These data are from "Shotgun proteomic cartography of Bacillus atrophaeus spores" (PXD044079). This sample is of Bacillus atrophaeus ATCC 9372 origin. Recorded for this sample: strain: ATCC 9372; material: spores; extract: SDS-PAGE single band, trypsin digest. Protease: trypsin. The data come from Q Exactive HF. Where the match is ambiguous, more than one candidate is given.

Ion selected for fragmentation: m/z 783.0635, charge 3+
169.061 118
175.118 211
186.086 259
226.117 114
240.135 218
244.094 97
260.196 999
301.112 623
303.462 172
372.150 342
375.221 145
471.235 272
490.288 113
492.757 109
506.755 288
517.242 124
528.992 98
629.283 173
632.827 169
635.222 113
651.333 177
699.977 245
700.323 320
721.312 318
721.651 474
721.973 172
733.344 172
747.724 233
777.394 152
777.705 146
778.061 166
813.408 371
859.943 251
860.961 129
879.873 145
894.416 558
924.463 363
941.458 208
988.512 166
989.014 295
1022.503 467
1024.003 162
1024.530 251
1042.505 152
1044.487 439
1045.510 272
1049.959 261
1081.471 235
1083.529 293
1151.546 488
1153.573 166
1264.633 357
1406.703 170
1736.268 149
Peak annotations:
  260.196 y2
  375.221 y3
  651.333 y5
  894.416 y7
  1022.503 y8
  1151.546 y9
  1264.633 y10
  632.827 y10(2+)
  1406.703 y12
  859.943 y15(2+)
  924.463 y16(2+)
  988.512 y17(2+)
  186.086 b2
  301.112 b3
  372.150 b4
  629.283 b6
  700.323 b7
  813.408 b8
  941.458 b9
  471.235 b9(2+)
  506.755 b10(2+)
  1083.529 b11
  1044.487 b19(2+)
  169.061 b2-17
  777.394 precursor-17(3+)
  989.014 y17(2+) isotope
Interpretation: ANDAKEALQAAIEKNEFEDIK (confidence 99%)
Mods: none | Elemental formula: C101H163N27O37 | Monoisotopic mass: 2346.1703 Da | Cleavages seen: 16 of 20 | Protein: Chaperone protein DnaK (dnaK, A0ABN3ZBE7) | Position in protein: 535-555 | Taxon: Bacillus atrophaeus | Observed mass: 2346.169 Da | Order not fixed by the main ion series: A1-N2, N15-E16, F17-E18, I20-K21